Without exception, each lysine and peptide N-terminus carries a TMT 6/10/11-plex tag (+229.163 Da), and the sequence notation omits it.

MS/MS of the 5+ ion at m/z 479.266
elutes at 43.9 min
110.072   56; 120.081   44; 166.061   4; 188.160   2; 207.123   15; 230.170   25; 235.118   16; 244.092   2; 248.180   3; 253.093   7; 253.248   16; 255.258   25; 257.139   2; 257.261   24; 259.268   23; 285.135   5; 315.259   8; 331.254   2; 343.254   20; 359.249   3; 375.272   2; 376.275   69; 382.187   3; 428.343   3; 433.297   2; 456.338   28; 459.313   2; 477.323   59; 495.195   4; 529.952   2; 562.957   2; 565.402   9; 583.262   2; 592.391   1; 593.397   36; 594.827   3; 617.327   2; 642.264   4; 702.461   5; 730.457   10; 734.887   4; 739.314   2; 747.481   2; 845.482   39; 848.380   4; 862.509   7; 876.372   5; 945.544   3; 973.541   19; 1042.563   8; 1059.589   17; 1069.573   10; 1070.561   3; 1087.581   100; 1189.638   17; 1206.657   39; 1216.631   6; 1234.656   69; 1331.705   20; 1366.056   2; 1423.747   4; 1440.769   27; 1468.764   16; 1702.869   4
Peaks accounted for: imm(H) at 110.07 | imm(F) at 120.08 | int(PH-CO) at 207.12 | cleaved tag at 230.17 | int(PH) at 235.12 | int(DQ) at 244.09 | int(HD) at 253.09 | int(HF-CO) at 257.14 | int(HF) at 285.14 | a(1) at 315.26 | b(1) at 343.25 | y(1)-NH3 at 359.25 | y(1) at 376.28 | int(FPH) at 382.19 | a(2) at 428.34 | b(2) at 456.34 | y(2)-H2O at 459.31 | y(2) at 477.32 | int(HDQN) at 495.20 | a(3) at 565.40 | int(PHFSN) at 583.26 | b(3) at 593.40 | a(4) at 702.46 | b(4) at 730.46 | b(10)(2+) at 734.89 | b(5) at 845.48 | a(6) at 945.54 | b(6) at 973.54 | a(7) at 1059.59 | b(7)-H2O at 1069.57 | b(7)-NH3 at 1070.56 | b(7) at 1087.58 | a(8) at 1206.66 | b(8)-H2O at 1216.63 | b(8) at 1234.66 | b(9) at 1331.71 | a(10) at 1440.77 | b(10) at 1468.76 | b(12) at 1702.87
Top candidate: IIHHDQNFPHFSNVTK
Est. probability: 0.99
Alternatives: none
Modified residues: only the fixed ones | Theoretical neutral mass: 2391.2853 Da | Explained intensity: 83% | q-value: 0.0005 | Protein: Low-temperature-induced 65 kDa protein (KIW84_012911, A0A9D5BIT4) | Protein positions: 268-283 | Taxon: Pisum sativum | Termini: one end was not made by the enzyme | Order not shown by the fragments: F11-S12, N13-V14

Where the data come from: Sample: Lathyrus oleraceus subsp. oleraceus. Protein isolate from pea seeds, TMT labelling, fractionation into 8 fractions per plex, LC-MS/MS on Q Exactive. Recorded for this sample: material: seed protein isolate. The sample was digested using trypsin. Recorded on Q Exactive.